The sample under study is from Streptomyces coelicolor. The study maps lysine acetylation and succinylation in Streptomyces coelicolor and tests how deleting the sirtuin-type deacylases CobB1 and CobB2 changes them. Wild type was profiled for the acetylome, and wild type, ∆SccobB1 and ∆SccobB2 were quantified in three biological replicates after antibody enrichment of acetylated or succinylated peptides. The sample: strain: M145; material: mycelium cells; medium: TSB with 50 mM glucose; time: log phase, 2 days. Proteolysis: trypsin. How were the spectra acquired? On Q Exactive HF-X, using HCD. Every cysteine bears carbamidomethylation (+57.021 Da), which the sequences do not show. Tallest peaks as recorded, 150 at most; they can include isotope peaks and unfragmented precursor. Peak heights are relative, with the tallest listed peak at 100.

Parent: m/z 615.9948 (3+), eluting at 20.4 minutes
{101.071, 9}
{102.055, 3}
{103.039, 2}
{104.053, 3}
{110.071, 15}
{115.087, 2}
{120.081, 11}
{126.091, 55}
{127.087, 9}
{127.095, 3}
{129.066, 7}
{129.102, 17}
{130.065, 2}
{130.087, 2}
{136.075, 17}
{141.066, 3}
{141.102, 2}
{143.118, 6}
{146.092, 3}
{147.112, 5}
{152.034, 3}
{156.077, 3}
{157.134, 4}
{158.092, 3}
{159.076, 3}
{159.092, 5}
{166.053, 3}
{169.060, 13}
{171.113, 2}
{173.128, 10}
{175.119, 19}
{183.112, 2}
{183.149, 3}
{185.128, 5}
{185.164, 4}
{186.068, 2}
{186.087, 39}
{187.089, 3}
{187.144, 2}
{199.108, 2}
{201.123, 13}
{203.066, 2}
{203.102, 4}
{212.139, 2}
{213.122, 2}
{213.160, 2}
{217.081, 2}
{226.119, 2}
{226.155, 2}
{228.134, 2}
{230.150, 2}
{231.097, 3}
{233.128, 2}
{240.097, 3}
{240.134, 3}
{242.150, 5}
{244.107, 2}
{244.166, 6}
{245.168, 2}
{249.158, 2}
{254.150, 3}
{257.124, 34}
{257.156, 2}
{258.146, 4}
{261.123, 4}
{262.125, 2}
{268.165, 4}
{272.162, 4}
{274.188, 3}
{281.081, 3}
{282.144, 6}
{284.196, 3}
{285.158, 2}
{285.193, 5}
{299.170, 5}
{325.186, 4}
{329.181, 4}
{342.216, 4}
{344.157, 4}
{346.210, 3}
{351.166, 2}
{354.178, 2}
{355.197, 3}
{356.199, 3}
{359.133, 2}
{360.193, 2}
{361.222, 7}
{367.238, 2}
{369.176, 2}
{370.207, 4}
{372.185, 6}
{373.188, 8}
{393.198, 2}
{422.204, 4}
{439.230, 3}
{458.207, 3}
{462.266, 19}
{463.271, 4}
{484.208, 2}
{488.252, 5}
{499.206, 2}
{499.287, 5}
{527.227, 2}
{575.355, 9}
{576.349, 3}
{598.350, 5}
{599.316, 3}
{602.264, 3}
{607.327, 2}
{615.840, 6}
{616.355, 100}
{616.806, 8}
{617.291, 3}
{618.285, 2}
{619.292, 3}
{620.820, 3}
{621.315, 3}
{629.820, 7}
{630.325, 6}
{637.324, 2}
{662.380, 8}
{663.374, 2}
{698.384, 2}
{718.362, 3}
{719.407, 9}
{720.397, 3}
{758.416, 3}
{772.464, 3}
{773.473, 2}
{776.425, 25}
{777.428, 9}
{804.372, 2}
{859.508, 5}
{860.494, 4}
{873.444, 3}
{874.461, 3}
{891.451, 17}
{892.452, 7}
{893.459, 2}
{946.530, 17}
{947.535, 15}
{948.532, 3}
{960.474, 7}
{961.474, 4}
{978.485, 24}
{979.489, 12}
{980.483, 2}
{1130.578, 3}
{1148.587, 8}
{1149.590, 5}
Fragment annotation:
mz,ion
126.091,imm(K(ac)-NH3)
186.087,b_2
257.124,b_3
776.425,y_8
978.485,y_10
175.119,y_1
462.266,y_4
891.451,y_9
169.060,b_2-NH3
979.489,y_10 M+1
101.071,imm(Q)
777.428,y_8 M+1
575.355,y_5
719.407,y_7
1148.587,y_11
662.380,y_6
629.820,y_12-H2O++
361.222,y_3
960.474,y_10-H2O
892.452,y_9 M+1
143.118,imm(K(ac))
630.325,y_12-H2O++ M+1
499.287,int SLQK(ac)
1149.590,y_11 M+1
272.162,int AIS
463.271,y_4 M+1
342.216,a_4
329.181,int SLQ
370.207,b_4
961.474,y_10-H2O M+1
258.146,int GSL
254.150,int AIS-H2O
274.188,y_2
127.095,imm(K(ac)-NH3) M+1
873.444,y_9-H2O
158.092,a_2
187.089,b_2 M+1
1130.578,y_11-H2O
240.134,int GSL-H2O
240.097,b_3-NH3
439.230,b_5-H2O
758.416,y_8-H2O
893.459,y_9 M+2
698.384,b_7
Putative peptide: GQAISLQK(ac)SDGGSLTSVR
Match probability: 99%
Modifications: acetylation on K8
Theoretical neutral mass: 1844.9592 Da
Error: +1.8 ppm
Share of listed intensity explained: 45%
Bonds covered: 14 of 17
Source protein: Export associated protein (SCO1965, Q9Z501)
Location: 8-25
Organism: Streptomyces coelicolor
Neutral mass: 1844.963 Da